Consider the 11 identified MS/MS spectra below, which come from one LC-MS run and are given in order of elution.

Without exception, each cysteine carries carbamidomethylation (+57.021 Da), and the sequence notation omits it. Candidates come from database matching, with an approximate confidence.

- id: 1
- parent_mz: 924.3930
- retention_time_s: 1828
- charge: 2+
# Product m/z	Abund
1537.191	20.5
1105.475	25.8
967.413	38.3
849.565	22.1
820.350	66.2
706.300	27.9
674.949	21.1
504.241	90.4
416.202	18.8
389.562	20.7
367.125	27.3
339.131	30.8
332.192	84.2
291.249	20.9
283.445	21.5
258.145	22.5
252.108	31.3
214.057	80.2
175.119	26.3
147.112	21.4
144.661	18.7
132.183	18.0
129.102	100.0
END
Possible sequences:
* EDGTNINHFNSDGDGQK (prob. 90%)
Fragment ions:
ion	m/z
y1-H2O	129.102
y1	147.112
internal NH	252.108
y2-NH3	258.145
y3	332.192
y5	504.241
y7	706.300
y8	820.350
y9	967.413

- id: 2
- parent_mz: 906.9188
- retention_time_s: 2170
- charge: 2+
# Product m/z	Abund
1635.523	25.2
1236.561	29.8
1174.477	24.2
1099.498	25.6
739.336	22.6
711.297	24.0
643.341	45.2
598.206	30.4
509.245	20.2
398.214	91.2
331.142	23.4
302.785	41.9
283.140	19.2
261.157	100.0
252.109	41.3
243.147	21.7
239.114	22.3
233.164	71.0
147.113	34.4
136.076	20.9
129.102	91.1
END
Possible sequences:
* LFCGVHTDEDIQHNK (prob. 90%)
Fragment ions:
ion	m/z
y1-H2O	129.102
y1	147.113
a2	233.164
internal HT	239.114
b2-H2O	243.147
internal HN	252.109
b2	261.157
y3	398.214
y4-NH3	509.245
y9	1099.498
b10	1174.477
y10	1236.561

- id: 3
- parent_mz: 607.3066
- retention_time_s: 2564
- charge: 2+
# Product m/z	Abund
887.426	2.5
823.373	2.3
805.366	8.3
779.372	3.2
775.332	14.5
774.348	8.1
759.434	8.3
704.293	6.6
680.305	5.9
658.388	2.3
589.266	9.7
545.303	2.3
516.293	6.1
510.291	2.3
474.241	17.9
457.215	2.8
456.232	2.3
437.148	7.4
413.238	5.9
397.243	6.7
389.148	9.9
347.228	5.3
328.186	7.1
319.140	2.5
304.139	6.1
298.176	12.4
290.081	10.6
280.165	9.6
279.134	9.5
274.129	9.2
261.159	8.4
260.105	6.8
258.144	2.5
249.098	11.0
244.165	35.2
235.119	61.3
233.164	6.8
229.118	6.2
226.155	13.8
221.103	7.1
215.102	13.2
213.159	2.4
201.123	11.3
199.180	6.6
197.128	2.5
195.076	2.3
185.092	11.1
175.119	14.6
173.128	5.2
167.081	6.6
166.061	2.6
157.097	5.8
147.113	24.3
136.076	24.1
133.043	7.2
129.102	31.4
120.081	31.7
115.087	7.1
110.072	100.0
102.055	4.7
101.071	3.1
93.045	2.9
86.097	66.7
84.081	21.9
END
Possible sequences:
* HPSIVCEFPK (prob. 99%)
Fragment ions:
ion	m/z
immonium K-NH3	84.081
immonium L/I	86.097
immonium E	102.055
immonium H	110.072
immonium F	120.081
y1-H2O	129.102
immonium C(cam)	133.043
y1	147.113
internal PS-CO	157.097
internal PS-H2O	167.081
internal SI-CO	173.128
internal PS	185.092
internal SI	201.123
internal IV	213.159
y2-H2O	226.155
b2	235.119
y2	244.165
internal VC	260.105
internal PSI-H2O	280.165
internal CE	290.081
internal PSI	298.176
b3-H2O	304.139
internal VCE	389.148
internal PSIV	397.243
internal CEF	437.148
b5-H2O	516.293
y5	680.305
y6	779.372
b7-H2O	805.366
b7	823.373

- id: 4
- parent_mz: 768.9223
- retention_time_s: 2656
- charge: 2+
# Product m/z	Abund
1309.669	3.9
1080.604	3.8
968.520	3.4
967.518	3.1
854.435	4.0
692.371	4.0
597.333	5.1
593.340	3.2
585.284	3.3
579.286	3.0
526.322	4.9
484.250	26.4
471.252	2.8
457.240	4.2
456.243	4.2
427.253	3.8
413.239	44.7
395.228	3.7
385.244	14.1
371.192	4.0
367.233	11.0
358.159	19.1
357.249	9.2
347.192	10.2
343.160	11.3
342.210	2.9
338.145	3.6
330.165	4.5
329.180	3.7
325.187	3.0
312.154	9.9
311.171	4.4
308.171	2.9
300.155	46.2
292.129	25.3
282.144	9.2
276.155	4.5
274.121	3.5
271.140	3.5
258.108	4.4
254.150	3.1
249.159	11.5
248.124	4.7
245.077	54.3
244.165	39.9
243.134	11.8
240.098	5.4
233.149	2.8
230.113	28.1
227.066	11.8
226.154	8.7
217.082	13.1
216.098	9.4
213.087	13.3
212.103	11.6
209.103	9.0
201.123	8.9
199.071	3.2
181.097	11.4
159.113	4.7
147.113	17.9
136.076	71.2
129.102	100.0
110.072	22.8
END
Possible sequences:
* VKNDLLEQLHAEK (prob. 90%)
Fragment ions:
ion	m/z
immonium H	110.072
y1-H2O	129.102
y1	147.113
y2	276.155
b3-NH3	325.187
y3-H2O	329.180
y3-NH3	330.165
b3	342.210
y3	347.192
b4	457.240
y4	484.250
y5	597.333
y7	854.435
y8	967.518
y8 isotope	968.520
y9	1080.604
y11	1309.669

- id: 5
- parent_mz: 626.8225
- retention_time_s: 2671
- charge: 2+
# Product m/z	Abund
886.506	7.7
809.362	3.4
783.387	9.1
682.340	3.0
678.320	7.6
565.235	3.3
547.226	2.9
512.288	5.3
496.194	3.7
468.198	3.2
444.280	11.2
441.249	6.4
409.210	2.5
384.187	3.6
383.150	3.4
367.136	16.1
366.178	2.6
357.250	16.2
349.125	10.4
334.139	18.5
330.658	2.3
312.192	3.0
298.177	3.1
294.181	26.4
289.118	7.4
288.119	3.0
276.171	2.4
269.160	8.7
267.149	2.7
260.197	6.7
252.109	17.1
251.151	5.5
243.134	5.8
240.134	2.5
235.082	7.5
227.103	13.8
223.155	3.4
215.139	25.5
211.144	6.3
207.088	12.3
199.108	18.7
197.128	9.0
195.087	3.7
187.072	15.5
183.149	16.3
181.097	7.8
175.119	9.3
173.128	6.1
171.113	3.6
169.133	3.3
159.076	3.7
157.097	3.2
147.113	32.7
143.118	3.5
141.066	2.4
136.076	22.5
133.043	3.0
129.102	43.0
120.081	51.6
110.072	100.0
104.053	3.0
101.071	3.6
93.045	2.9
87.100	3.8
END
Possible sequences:
* HNDPTLMSPLK (prob. 99%)
Fragment ions:
ion	m/z
immonium M	104.053
immonium H	110.072
y1-H2O	129.102
y1	147.113
b2-NH3	235.082
b2	252.109
y2	260.197
internal PTL-H2O	294.181
internal SPL	298.177
internal PTL	312.192
b6-H2O 2+	330.658
b3-H2O	349.125
y3	357.250
b3	367.136
y4	444.280
b5-H2O	547.226
b5	565.235
b6	678.320
b7	809.362
y8	886.506

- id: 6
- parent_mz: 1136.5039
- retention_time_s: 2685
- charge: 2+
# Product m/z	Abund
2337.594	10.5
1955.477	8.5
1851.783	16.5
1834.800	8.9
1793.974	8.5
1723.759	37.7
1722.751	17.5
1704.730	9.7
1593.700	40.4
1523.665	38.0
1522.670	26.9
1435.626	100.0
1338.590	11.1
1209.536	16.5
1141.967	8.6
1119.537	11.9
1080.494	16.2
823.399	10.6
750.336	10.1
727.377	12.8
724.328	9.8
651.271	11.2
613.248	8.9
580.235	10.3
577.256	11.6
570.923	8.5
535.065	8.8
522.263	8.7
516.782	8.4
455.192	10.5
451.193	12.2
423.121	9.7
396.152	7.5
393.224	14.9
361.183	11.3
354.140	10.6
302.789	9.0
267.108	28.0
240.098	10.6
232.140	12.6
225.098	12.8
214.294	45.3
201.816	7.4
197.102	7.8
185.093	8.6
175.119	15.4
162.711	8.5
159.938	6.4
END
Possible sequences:
* VPSHEEASPEEQEVFSEEGR (prob. 99%)
Fragment ions:
ion	m/z
y1	175.119
internal PS	185.093
internal SH-CO	197.102
internal SH	225.098
y2	232.140
internal HE	267.108
internal SHE	354.140
y3	361.183
internal HEE	396.152
internal PSHE	451.193
y5	577.256
internal PSHEE	580.235
internal PEEQE	613.248
internal PSHEEA	651.271
y6	724.328
b7	750.336
y7	823.399
y9	1080.494
y10	1209.536
y11	1338.590
y12	1435.626
y13	1522.670
y13 isotope	1523.665
y14	1593.700
y15-H2O	1704.730
y15	1722.751
y16	1851.783

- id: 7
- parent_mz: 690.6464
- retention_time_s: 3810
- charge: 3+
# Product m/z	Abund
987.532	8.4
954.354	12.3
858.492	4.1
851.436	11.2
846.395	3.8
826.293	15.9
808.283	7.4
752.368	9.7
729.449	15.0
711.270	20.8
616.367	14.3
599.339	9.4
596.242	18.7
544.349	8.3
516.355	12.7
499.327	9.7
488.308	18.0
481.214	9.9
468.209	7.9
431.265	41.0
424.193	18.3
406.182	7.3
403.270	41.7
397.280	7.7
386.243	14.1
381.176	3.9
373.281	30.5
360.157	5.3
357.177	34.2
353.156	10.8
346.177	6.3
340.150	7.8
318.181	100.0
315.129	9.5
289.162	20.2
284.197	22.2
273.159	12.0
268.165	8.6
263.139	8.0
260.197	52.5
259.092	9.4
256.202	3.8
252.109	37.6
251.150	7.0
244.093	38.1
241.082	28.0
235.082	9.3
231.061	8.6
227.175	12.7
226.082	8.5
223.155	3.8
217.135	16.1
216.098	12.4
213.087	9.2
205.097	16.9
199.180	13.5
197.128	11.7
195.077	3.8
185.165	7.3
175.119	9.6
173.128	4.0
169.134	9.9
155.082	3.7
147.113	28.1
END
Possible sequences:
* HNTAGDDDQEEEIQDILK (prob. 99%)
Fragment ions:
ion	m/z
y1	147.113
b2-NH3	235.082
internal AGD	244.093
b2	252.109
y2	260.197
b3	353.156
internal IQD	357.177
y3	373.281
b4-H2O	406.182
b4	424.193
b5	481.214
y4	488.308
b6	596.242
y5-NH3	599.339
y5	616.367
b7	711.270
y6	729.449
b8-H2O	808.283
b8	826.293
y7	858.492
b9	954.354
y8	987.532

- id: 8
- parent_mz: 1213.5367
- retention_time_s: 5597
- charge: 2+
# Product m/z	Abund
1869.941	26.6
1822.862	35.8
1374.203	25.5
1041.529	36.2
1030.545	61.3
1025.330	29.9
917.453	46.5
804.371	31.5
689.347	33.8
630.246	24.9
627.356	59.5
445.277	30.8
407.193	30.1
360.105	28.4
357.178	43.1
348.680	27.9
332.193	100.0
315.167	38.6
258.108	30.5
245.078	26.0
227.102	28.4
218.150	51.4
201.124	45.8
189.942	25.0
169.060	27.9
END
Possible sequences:
* FSSGEDQNDDAMVLLDDELNAK (prob. 90%)
Fragment ions:
ion	m/z
y2-NH3	201.124
y2	218.150
internal ED	245.078
y3-NH3	315.167
y3	332.193
internal ELN	357.178
internal DDE	360.105
y4	445.277
y6	689.347
y7	804.371
y8	917.453
y9	1030.545

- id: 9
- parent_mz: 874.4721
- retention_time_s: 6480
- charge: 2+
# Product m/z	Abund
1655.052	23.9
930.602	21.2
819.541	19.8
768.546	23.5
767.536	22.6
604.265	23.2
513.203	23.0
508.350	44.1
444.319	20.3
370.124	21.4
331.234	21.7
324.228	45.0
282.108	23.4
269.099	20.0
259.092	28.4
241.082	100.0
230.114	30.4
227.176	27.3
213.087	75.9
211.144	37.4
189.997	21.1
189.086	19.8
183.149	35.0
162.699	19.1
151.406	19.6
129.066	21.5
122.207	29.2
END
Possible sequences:
* EEEDTTIYPILLALK (prob. 90%)
Fragment ions:
ion	m/z
b2-H2O	241.082
b2	259.092
internal PIL	324.228
y3	331.234
b3-H2O	370.124
y4	444.319
internal PILLA	508.350
y7	767.536
y8	930.602

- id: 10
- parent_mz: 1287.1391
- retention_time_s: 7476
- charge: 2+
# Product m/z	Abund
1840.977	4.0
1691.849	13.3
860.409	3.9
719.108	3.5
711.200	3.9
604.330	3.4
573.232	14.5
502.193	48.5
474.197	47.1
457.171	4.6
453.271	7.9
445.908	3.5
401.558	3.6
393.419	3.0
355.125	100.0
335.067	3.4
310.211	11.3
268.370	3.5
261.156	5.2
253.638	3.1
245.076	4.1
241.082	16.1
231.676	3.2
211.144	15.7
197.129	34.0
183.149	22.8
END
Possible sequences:
* [-17.0265]-QENFAPVLPIIEYEDLDETINK (prob. 90%)
Fragment ions:
ion	m/z
internal LP-CO	183.149
internal PV	197.129
internal LP	211.144
b2	241.082
internal ED	245.076
y2	261.156
internal PVL	310.211
b3	355.125
internal PIIE	453.271
a4	474.197
b4	502.193
b5	573.232
y5	604.330
y14	1691.849

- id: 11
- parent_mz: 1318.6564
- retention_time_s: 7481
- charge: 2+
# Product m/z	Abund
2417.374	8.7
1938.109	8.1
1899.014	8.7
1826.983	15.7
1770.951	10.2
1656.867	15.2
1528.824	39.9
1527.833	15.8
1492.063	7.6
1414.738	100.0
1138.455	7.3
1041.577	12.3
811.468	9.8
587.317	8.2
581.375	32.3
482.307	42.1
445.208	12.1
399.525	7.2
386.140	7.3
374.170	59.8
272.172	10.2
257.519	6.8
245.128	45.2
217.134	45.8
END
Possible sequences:
* DSYPFEAGLELPFEMVTEVPIPR (prob. 90%)
Fragment ions:
ion	m/z
internal PF-CO	217.134
internal PF	245.128
y2	272.172
internal PFE	374.170
internal PFEA	445.208
y4	482.307
y5	581.375
y7	811.468
y9	1041.577
y12	1414.738
y13	1527.833
y14	1656.867
y16	1826.983

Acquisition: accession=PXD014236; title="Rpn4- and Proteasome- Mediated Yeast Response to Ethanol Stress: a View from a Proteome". Sampled organism(s): Saccharomyces cerevisiae. Baker's yeast strains (wild type, RPN4 deletion, and reduced-proteasome PRE1 promoter mutant) were exposed briefly to ethanol. The proteomes were compared to see how the ubiquitin-proteasome system and Rpn4 shape the ethanol stress response. Cells lysed by sonication in ProteaseMAX, reduced, alkylated, trypsin digested, desalted on Oasis HLB. Nano LC C18 (120 min gradient) on Q Exactive HF, DDA top 15. Sample conditions: medium: YPD. Protein digestion was performed with trypsin. These spectra were measured on Q Exactive HF.